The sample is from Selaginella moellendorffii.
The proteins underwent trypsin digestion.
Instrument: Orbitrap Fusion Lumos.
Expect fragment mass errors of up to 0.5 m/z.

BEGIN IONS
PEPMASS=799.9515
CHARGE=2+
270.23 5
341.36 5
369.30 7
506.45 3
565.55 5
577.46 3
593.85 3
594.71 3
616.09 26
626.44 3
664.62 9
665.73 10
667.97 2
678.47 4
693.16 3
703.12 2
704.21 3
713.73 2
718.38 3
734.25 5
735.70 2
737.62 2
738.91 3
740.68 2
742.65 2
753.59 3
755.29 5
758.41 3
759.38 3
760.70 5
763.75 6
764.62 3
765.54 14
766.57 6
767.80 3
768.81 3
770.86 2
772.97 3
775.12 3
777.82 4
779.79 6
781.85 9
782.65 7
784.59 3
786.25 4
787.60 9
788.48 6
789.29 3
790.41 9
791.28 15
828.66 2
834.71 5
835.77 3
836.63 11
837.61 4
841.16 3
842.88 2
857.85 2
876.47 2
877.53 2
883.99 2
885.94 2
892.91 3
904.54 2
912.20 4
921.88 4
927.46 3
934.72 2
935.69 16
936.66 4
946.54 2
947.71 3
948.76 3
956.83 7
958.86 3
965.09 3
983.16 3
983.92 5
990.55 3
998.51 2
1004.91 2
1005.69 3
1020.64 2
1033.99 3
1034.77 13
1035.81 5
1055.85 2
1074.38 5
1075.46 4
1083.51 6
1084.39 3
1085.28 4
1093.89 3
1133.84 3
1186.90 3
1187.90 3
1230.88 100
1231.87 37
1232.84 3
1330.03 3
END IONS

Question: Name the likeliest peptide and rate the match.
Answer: LGVVPVVVASTAEMAR
Confidence in the match: 99%

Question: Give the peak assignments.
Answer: 506.45 [y(4)] | 565.55 [b(6)] | 577.46 [y(5)] | 616.09 [y(12)²⁺] | 664.62 [b(7)] | 665.73 [y(13)²⁺] | 678.47 [y(6)] | 763.75 [b(8)] | 764.62 [b(8) 13C] | 765.54 [y(7)] | 766.57 [y(7) 13C] | 791.28 [parent-H2O²⁺] | 834.71 [b(9)] | 835.77 [b(9) 13C] | 836.63 [y(8)] | 837.61 [y(8) 13C] | 921.88 [b(10)] | 935.69 [y(9)] | 936.66 [y(9) 13C] | 1004.91 [b(11)-H2O] | 1034.77 [y(10)] | 1035.81 [y(10) 13C] | 1093.89 [b(12)] | 1133.84 [y(11)] | 1230.88 [y(12)] | 1231.87 [y(12) 13C]